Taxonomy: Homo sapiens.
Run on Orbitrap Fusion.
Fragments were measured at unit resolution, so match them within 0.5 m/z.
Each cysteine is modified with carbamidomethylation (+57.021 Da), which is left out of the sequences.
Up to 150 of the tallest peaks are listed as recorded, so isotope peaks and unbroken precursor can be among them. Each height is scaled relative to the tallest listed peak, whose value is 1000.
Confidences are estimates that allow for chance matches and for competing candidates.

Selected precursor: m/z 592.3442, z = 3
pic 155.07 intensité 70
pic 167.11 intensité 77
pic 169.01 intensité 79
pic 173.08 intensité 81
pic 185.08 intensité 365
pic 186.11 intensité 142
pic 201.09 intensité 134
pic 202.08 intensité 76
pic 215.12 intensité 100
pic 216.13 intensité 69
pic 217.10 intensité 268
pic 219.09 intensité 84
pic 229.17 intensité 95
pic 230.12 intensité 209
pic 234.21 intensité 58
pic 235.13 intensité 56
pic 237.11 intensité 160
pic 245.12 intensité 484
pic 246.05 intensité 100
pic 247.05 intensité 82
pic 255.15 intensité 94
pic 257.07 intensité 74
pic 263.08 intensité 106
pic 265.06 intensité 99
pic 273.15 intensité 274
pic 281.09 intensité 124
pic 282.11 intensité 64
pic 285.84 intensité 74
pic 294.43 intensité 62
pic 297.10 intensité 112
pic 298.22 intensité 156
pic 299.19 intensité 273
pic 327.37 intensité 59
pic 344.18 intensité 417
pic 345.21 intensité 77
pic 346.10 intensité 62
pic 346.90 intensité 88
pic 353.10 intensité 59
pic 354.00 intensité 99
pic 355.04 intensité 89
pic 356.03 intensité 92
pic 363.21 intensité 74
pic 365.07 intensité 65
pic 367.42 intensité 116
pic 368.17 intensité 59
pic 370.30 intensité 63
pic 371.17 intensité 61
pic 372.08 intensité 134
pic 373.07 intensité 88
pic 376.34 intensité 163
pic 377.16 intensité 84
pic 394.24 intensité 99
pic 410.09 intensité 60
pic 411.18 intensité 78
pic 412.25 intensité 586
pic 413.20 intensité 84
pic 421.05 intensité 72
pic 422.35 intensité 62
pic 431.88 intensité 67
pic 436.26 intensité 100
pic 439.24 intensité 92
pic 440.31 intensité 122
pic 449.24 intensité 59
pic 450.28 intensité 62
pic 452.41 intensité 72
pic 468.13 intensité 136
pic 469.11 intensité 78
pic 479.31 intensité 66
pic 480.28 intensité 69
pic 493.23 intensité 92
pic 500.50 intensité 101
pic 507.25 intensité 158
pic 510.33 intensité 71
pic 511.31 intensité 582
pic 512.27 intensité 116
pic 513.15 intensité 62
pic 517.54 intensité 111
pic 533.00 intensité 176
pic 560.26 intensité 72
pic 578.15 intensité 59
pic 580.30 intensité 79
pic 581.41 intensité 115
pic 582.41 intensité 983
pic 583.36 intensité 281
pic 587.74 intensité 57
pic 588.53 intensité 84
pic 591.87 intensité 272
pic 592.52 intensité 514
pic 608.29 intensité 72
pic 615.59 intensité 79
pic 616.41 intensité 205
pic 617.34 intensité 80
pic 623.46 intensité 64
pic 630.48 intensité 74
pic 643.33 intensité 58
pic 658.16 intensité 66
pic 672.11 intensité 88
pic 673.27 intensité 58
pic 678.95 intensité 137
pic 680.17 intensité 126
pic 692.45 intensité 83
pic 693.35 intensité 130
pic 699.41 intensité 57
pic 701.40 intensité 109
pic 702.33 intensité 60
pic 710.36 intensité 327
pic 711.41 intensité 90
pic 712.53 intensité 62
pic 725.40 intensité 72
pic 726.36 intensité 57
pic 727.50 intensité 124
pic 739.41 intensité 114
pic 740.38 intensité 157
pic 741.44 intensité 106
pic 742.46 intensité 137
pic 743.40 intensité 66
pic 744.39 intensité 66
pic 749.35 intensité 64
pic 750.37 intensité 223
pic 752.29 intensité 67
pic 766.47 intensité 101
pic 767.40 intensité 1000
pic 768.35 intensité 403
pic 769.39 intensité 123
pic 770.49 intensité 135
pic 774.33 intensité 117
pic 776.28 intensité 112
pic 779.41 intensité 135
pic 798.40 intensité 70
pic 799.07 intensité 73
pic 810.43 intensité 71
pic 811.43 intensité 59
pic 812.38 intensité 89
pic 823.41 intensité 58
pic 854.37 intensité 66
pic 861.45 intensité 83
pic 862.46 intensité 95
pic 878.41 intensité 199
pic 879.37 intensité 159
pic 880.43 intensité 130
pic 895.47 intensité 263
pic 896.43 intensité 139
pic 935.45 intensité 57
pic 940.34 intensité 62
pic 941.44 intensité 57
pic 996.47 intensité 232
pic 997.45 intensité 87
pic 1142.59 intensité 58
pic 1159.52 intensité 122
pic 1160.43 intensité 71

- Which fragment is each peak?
  185.08 is y1 +R[+10.0083] | 299.19 is y2 +N | 412.25 is y3 +L | 511.31 is y4 +V | 582.41 is y5 +A | 710.36 is y6 +Q | 767.40 is y7 +G | 895.47 is y8 +Q | 996.47 is y9 +T | 1159.52 is y10 +Y | 580.30 is y10^2 | 273.15 is b2 +K[+8.0142]K[+8.0142] | 370.30 is b3 +P | 616.41 is b5 +FV | 779.41 is b6 +Y | 739.41 is b13^2 | 167.11 is y1-H2O | 281.09 is y2-H2O | 394.24 is y3-H2O | 693.35 is y6-NH3 | 255.15 is b2-H2O | 862.46 is b7-H2O | 245.12 is a2 | 493.23 is y4-H2O or b13^3 | 413.20 is y3 iso1 | 512.27 is y4 iso1 | 583.36 is y5 iso1 | 617.34 is b5 iso1 | 711.41 is y6 iso1 | 768.35 is y7 iso1 | 896.43 is y8 iso1 | 997.45 is y9 iso1 | 1160.43 is y10 iso1

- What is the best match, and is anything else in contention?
  K[+8.0142]K[+8.0142]PFVYTQGQAVLNR[+10.0083]
Estimated confidence: 0.99

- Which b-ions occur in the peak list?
  b2, b3, b5, b6 and b13.

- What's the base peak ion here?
  The ion observed at m/z 767.40 is y7. It represents the last 7 residues (GQAVLNR), charge 1+.

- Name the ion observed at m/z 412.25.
  Ion: y3. m/z: 412.25. Corresponds to the last 3 residues (LNR), charge 1+.

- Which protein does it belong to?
  Aminopeptidase B (RNPEP, Q9H4A4), residues 162 to 176.